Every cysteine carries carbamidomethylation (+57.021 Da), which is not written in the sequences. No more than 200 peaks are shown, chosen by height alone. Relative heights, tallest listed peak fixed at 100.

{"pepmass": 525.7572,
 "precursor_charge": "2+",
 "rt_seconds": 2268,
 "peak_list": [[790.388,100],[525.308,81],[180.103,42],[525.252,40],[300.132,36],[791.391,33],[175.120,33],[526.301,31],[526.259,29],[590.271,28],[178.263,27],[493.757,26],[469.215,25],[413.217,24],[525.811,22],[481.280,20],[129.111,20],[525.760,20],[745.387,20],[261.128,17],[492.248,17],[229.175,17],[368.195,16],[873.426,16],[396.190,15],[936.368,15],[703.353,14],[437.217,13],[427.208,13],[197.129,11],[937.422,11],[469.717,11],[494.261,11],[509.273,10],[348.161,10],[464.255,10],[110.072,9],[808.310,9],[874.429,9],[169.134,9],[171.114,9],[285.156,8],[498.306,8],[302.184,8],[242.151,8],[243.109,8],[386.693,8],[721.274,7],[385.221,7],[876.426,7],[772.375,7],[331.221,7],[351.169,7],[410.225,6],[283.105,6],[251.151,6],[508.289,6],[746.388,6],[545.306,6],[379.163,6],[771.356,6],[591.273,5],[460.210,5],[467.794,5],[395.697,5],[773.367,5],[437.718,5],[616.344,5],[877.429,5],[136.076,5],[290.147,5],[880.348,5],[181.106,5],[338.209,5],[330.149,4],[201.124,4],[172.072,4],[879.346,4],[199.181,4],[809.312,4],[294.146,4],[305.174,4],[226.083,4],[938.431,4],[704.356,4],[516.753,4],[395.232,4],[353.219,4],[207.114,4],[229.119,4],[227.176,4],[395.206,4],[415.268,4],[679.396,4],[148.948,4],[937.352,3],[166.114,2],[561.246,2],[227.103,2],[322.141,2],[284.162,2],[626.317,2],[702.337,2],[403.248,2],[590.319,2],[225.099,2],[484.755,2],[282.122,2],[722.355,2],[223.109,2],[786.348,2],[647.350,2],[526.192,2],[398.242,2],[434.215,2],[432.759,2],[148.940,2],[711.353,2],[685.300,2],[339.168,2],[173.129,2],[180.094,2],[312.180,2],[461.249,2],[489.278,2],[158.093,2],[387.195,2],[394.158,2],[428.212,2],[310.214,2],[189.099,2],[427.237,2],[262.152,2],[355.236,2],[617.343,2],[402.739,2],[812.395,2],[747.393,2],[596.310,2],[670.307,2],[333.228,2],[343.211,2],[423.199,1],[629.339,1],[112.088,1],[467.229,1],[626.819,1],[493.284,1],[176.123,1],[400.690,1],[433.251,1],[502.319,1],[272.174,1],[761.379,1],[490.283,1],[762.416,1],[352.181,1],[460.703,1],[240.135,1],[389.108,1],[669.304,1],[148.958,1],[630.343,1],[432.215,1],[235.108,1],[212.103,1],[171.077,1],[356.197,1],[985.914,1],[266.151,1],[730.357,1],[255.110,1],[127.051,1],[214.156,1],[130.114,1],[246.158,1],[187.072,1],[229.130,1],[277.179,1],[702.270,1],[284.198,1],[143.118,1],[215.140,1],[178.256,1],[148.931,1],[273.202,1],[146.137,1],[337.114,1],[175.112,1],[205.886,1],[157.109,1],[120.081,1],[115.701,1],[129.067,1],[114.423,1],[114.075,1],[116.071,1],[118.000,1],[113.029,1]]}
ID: IM[Oxidation]SLYHDR - high, 99%
PTMs: oxidation on M2
Calculated mass: 1049.4964 Da
Error: +3.3 ppm
Bond coverage: 7 of 7
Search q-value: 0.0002
Taxon: Rhizobium etli
Measured neutral mass: 1049.500 Da
Order not shown by the fragments: none
Interpreted peaks: 790.388 [y6], 791.391 [y6 isotope], 175.120 [y1], 590.271 [y4], 493.757 [precursor-CH4SO++], 469.215 [y7++], 525.760 [precursor++], 261.128 [b2], 873.426 [y7-CH4SO], 703.353 [y5], 437.217 [y7-CH4SO++], 427.208 [y3], 197.129 [b2-CH4SO], 937.422 [y7], 469.717 [y7++ isotope], 494.261 [precursor-CH4SO++ isotope], 348.161 [b3], 110.072 [imm H], 874.429 [y7-CH4SO isotope], 386.693 [y6-H2O++], 772.375 [y6-H2O], 591.273 [y4 isotope], 460.210 [y7-H2O++], 395.697 [y6++], 773.367 [y6-NH3], 437.718 [y7-CH4SO++ isotope], 136.076 [imm Y], 290.147 [y2], 330.149 [b3-H2O], 938.431 [y7 isotope], 704.356 [y5 isotope], 516.753 [precursor-H2O++], 284.162 [b3-CH4SO], 461.249 [b4], 158.093 [y1-NH3], 387.195 [y6-H2O++ isotope], 428.212 [y3 isotope], 812.395 [b7-CH4SO], 112.088 [imm R-NH3], 176.123 [y1 isotope], 433.251 [a4], 352.181 [y5++], 460.703 [y7-NH3++], 157.109 [y1-H2O]

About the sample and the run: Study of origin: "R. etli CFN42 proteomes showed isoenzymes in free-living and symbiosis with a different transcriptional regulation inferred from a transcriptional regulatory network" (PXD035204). The sample was prepared from Rhizobium etli CFN 42. Protein cleavage by trypsin. MS instrument: LTQ | fragmentation: HCD.